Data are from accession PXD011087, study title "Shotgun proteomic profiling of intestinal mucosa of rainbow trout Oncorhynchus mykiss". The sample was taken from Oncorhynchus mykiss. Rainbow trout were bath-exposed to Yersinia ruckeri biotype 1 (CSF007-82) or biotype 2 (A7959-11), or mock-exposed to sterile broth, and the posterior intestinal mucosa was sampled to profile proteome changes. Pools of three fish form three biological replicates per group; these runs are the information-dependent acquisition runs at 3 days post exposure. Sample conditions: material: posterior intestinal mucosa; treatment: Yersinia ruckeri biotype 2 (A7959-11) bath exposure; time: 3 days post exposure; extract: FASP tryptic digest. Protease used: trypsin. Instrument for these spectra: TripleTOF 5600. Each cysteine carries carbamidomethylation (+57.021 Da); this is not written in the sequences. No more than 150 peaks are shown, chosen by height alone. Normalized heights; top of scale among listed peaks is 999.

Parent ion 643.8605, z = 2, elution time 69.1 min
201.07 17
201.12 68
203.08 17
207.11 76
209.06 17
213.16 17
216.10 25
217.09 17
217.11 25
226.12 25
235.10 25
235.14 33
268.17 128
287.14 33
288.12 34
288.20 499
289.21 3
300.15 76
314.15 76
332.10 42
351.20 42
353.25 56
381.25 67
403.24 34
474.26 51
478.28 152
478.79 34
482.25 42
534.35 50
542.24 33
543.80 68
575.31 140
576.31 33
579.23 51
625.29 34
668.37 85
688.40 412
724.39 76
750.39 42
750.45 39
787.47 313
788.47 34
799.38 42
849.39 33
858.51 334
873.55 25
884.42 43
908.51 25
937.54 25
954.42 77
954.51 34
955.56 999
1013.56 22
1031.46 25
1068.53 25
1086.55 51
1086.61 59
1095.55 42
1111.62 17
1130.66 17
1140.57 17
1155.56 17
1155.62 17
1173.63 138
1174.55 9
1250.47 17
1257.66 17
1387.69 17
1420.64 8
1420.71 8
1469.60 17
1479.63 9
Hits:
1) ISMPAVLTADLR: firm
Calculated mass: 1285.7064 Da
Bonds covered: 9 of 11
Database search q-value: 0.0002
Neutral mass: 1285.706 Da
Order not fixed by the main ion series: A9-D10, L11-R12
Peak annotations: 201.12 -> b2; 213.16 -> int(VL); 288.20 -> y2; 289.21 -> y2 isotope; 314.15 -> b3-H2O; 381.25 -> int(PAVL); 474.26 -> y4; 478.28 -> y9^2+; 482.25 -> b5-H2O; 543.80 -> y10^2+; 575.31 -> y5; 576.31 -> y5 isotope; 688.40 -> y6; 787.47 -> y7; 788.47 -> y7 isotope; 858.51 -> y8; 937.54 -> y9-H2O; 955.56 -> y9; 1086.61 -> y10; 1155.62 -> y11-H2O; 1173.63 -> y11